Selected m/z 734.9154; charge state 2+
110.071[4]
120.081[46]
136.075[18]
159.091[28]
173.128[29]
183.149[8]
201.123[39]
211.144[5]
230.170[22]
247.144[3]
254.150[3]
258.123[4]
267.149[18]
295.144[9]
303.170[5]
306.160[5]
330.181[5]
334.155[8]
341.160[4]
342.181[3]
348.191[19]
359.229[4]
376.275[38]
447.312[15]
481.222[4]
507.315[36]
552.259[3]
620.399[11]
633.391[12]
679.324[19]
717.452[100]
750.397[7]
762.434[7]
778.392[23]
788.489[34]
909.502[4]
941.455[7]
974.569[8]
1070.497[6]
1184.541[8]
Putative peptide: TVFFWAPIMK(tmt)
Match confidence: confident
Calculated mass: 1467.8151 Da
Matched intensity: 77%
Protein: Mitochondrial pyruvate carrier 2 (Mpc2, Q9D023)
Organism: Mus musculus
Residues whose order the peaks leave open: T1-V2
Fragment ions: 376.28 = y1, 507.32 = y2, 620.40 = y3, 717.45 = y4, 788.49 = y5, 974.57 = y6, 201.12 = b2, 348.19 = b3, 330.18 = b3-H2O, 173.13 = a2, 183.15 = int PI-CO, 211.14 = int PI, 247.14 = int VF, 258.12 = int WA, 267.15 = int FF-CO, 295.14 = int FF, 306.16 = int FW-CO, 334.16 = int FW, 342.18 = int PIM, 481.22 = int FFW, 552.26 = int FFWA, 120.08 = imm(F), 159.09 = imm(W), 230.17 = cleaved tag

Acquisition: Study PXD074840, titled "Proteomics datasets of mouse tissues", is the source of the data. The sample under study is from Mus musculus. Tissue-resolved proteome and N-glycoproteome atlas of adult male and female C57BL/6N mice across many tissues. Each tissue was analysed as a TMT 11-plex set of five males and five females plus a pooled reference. Enzymatic digestion was performed using trypsin. MS/MS on Orbitrap Exploris 240, fragmentation by HCD.